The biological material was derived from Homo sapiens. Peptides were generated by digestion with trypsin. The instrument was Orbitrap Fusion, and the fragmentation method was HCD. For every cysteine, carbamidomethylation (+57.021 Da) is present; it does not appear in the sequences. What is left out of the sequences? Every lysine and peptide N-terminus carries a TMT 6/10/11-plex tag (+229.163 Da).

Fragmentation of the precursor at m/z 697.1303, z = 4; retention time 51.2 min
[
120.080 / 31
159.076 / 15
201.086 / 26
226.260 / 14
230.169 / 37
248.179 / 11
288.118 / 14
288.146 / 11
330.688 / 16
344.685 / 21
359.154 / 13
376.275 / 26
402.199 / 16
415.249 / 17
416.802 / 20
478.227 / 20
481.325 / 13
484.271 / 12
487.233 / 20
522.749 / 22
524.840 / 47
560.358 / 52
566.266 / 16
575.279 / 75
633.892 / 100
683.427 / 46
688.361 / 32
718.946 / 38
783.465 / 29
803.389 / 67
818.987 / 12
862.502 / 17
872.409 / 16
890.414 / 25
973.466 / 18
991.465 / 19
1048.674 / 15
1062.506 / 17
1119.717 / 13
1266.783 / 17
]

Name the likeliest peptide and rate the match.
1. ANCIDSTASAEAVFASEVKK 0.99

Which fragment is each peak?
m/z 633.89: y7(2+)
m/z 575.28: b3
m/z 803.39: b5
m/z 560.36: y6(2+)
m/z 524.84: y5(2+)
m/z 683.43: y8(2+)
m/z 718.95: y9(2+)
m/z 230.17: cleaved tag
m/z 688.36: b4
m/z 120.08: imm(F)
m/z 783.47: y10(2+)
m/z 376.28: y1
m/z 201.09: AE internal
m/z 890.41: b6
m/z 416.80: y3(2+)
m/z 991.47: b7
m/z 973.47: b7-H2O
m/z 415.25: b2
m/z 1266.78: y7
m/z 1062.51: b8
m/z 862.50: y12(2+)
m/z 872.41: b6-H2O
m/z 1048.67: y5
m/z 159.08: AS internal
m/z 288.12: SAE internal
m/z 1119.72: y6
m/z 359.15: ASAE internal
m/z 481.33: y4(2+)
m/z 818.99: y11(2+)

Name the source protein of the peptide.
rRNA 2'-O-methyltransferase fibrillarin (FBL, P22087), residues 266 to 285.

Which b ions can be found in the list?
b2, b3, b4, b5, b6, b7 and b8.

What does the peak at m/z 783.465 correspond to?
Ion: y10(2+). m/z: 783.465. Corresponds to the last 10 residues (EAVFASEVKK), charge 2+.